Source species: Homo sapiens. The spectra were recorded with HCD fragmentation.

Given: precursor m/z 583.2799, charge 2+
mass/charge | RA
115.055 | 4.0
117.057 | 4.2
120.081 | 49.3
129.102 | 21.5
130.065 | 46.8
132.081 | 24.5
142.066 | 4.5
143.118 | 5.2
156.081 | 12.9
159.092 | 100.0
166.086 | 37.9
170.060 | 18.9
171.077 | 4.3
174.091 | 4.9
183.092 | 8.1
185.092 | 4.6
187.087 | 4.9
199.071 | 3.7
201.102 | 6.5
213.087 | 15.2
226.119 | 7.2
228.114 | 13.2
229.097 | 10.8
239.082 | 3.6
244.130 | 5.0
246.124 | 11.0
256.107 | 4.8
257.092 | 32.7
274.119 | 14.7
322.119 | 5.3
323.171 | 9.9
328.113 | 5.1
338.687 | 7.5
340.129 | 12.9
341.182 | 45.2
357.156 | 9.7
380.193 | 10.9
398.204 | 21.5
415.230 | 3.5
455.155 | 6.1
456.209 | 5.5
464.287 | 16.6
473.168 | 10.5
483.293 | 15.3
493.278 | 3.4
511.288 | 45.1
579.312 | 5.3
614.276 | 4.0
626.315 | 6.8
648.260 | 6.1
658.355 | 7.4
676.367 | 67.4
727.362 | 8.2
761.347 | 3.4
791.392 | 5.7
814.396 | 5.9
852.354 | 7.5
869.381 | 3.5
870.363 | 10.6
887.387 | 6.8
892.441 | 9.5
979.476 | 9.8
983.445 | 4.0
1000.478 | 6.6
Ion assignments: {"166.09": "y1 +F", "464.29": "y4 +KGL", "579.31": "y5 +D", "676.37": "y6 +P", "338.69": "y6(2+)", "791.39": "y7 +D", "892.44": "y8 +T", "979.48": "y9 +S", "274.12": "b2 +WS", "887.39": "b8", "1000.48": "b9 +L", "658.36": "y6-H2O", "256.11": "b2-H2O", "357.16": "b3-H2O", "869.38": "b8-H2O", "870.36": "b8-NH3", "983.45": "b9-NH3", "246.12": "a2", "185.09": "internal DP-CO", "213.09": "internal DP", "244.13": "internal DK", "328.11": "internal DPD", "341.18": "internal PDK", "398.20": "internal PDKG", "456.21": "internal DPDK", "511.29": "internal PDKGL", "120.08": "immonium F", "159.09": "immonium W"}
Proposed sequence: WSTDPDKGLF, 0.99
PTMs: none | Precursor mass error: +0.1 ppm | Bond coverage: 8 of 9 | Organism: Homo sapiens | Observed mass: 1164.545 Da | Order not shown by the fragments: K7-G8